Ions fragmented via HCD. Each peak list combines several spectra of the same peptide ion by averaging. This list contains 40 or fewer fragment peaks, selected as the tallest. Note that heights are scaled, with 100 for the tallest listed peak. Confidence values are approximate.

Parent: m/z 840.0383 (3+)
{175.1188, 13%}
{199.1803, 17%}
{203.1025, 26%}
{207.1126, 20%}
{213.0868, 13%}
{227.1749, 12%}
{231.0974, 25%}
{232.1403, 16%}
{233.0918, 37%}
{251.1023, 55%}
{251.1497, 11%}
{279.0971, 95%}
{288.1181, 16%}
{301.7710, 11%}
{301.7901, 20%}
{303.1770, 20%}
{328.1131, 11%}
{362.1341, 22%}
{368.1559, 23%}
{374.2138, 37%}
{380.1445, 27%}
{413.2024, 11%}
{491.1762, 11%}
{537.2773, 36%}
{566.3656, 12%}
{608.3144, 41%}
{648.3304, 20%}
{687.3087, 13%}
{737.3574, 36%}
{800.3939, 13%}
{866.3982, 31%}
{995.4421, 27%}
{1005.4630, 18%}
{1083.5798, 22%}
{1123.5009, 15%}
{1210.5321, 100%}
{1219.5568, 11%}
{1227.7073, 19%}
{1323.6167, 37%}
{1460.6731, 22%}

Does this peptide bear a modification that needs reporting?
None to report.

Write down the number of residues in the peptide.
Length: 22 residues.

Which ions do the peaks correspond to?
* 175.1188 = y1
* 203.1025 = TE-CO internal
* 213.0868 = TE-H2O internal
* 231.0974 = TE internal
* 232.1403 = y2
* 251.1023 = a2
* 251.1497 = HI internal
* 279.0971 = b2
* 288.1181 = TEG internal
* 303.1770 = y3
* 362.1341 = b3-H2O
* 368.1559 = TEH internal
* 374.2138 = y4
* 380.1445 = b3
* 491.1762 = b4-H2O
* 537.2773 = y5
* 608.3144 = y6
* 737.3574 = y7
* 866.3982 = y8
* 995.4421 = y9
* 1005.4630 = y18++
* 1123.5009 = y10
* 1210.5321 = y11
* 1323.6167 = y12
* 1460.6731 = y13

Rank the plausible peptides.
YDTEGYVTEHISQEEEAYAAGR
Estimated probability: 0.99

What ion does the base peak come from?
m/z 1210.5321 is identified as y11, representing the last 11 residues (SQEEEAYAAGR), charge 1+.

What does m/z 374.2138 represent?
At m/z 374.2138 the ion is y4, which denotes the last 4 residues (AAGR), charge 1+.

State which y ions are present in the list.
y1, y2, y3, y4, y5, y6, y7, y8, y9, y10, y11, y12, y13 and y18.